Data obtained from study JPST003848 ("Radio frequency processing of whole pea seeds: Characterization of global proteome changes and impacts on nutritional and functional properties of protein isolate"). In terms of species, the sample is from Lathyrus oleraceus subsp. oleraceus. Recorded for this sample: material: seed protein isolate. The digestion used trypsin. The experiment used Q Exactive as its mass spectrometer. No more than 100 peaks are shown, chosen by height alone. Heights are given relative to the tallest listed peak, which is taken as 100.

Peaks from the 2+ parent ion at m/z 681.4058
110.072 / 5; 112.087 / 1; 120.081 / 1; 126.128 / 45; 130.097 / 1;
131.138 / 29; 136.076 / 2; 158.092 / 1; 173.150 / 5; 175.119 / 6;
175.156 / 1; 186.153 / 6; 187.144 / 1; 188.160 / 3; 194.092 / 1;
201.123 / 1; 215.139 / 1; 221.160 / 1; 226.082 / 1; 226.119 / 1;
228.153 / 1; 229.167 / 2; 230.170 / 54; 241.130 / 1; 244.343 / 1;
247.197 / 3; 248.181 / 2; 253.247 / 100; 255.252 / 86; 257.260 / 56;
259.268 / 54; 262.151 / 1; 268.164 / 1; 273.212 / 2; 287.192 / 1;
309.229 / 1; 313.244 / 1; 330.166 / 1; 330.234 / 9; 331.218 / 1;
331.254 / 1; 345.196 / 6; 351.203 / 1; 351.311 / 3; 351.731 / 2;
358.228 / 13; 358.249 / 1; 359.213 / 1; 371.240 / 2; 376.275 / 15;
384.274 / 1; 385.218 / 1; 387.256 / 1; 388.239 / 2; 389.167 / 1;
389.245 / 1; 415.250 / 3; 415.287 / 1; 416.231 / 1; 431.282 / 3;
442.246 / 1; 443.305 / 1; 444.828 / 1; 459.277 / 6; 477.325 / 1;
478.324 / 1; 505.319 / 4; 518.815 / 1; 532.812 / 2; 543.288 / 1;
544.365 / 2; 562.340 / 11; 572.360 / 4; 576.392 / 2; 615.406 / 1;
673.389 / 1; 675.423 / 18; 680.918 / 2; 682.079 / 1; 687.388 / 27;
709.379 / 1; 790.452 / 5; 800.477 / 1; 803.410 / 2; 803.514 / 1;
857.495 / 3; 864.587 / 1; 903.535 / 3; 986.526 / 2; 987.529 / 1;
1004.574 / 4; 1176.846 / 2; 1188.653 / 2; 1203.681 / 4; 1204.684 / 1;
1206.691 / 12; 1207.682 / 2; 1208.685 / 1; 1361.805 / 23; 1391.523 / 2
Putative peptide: [TMT6plex]-QTLDLGEK[TMT6plex] - 0.99
Mods: a TMT 6/10/11-plex tag on the N-terminus and a TMT 6/10/11-plex tag on K8
Calculated monoisotopic mass: 1360.7968 Da
Source protein: Selenium-binding protein 2 (KIW84_052951, A0A9D5AFY2)
Taxon: Pisum sativum
Precursor neutral mass: 1360.797 Da
Order taken from the database: none
Identified fragments:
126.128,tag reporter
131.138,tag reporter
230.170,whole tag
330.166,internal TLD
330.234,a1
358.228,b1
376.275,y1
431.282,a2
442.246,b2-NH3
459.277,b2
505.319,y2
544.365,a3
562.340,y3
572.360,b3
675.423,y4
687.388,b4
790.452,y5
800.477,b5
857.495,b6
903.535,y6
1004.574,y7
1361.805,precursor